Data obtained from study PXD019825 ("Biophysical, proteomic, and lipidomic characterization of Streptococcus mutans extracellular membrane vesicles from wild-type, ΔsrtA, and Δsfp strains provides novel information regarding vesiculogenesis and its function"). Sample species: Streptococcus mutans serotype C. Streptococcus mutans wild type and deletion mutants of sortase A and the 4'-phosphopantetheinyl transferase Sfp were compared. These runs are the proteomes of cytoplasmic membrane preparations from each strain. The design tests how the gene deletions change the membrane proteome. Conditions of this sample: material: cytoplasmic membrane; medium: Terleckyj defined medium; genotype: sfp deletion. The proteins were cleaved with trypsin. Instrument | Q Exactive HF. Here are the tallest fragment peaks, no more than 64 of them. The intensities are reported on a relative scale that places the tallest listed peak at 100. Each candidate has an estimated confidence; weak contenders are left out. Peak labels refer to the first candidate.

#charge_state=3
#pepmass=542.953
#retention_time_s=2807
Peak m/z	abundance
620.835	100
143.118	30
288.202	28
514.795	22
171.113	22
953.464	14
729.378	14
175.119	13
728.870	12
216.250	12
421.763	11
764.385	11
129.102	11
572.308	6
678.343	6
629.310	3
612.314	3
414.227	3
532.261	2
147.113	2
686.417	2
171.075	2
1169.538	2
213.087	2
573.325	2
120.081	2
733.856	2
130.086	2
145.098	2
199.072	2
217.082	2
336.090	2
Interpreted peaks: y1 175.119; y2 288.202; y6 686.417; y7^2 421.763; y9^2 514.795; y10^2 572.308; y11^2 620.835; y12^2 678.343; y13^2 728.870; y14^2 764.385; b2 171.113; y11-NH3^2 612.314; a2 143.118; int TD-H2O 199.072; int DP 213.087; int TD 217.082; y13^2 M+1 729.378
Call: VATDPDADRLGVEIR 99%
Mods: none
Molecular formula: C68H115N21O25
Calculated monoisotopic mass: 1625.8373 Da
Explained intensity: 82%
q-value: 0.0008
Protein: Phosphoglucomutase (IGS65_002860, A0AAX1K4R5)
Organism: Streptococcus mutans
Peptide ends: one end was not made by the enzyme
Stretches of unproven order: A7-D8, L10-E13